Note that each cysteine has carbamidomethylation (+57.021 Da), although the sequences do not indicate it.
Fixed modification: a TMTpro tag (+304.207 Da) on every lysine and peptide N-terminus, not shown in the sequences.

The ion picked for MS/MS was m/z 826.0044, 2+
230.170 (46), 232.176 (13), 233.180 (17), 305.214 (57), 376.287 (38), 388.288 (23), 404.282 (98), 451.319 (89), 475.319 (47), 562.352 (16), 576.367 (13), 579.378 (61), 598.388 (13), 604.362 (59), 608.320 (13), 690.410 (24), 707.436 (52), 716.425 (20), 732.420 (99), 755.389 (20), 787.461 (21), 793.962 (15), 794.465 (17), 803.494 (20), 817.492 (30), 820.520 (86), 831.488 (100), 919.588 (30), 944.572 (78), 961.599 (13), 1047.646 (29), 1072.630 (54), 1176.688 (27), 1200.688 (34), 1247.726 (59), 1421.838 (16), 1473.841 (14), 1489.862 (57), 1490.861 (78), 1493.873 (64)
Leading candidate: VAEQVLQQK [99%]
Mods: only the fixed ones
Molecular formula: C61[13C]14H129N15[15N]4O21
Theoretical neutral mass: 1649.9962 Da
Mass error: -1.2 ppm
Backbone bonds with an ion: 8 of 8
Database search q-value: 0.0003
Source protein: Interferon-induced 35 kDa protein (IFI35, P80217)
Residues: 90-98
Observed mass: 1649.994 Da
Order not fixed by the main ion series: none
Peak identities:
305.214 → tag ion
376.287 → a1
404.282 → b1
451.319 → y1
475.319 → b2
562.352 → y2-NH3
576.367 → a3
579.378 → y2
604.362 → b3
690.410 → y3-NH3
707.436 → y3
732.420 → b4
803.494 → y4-NH3
817.492 → precursor-NH3++
820.520 → y4
831.488 → b5
919.588 → y5
944.572 → b6
1047.646 → y6
1072.630 → b7
1176.688 → y7
1200.688 → b8
1247.726 → y8

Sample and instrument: Material from Homo sapiens was analysed. Sample details: strain: GSC456; material: glioblastoma stem cells; health: glioblastoma; fraction: 04. Cleaved with trypsin. Fragmentation was carried out by HCD, with Orbitrap Fusion Lumos as the instrument.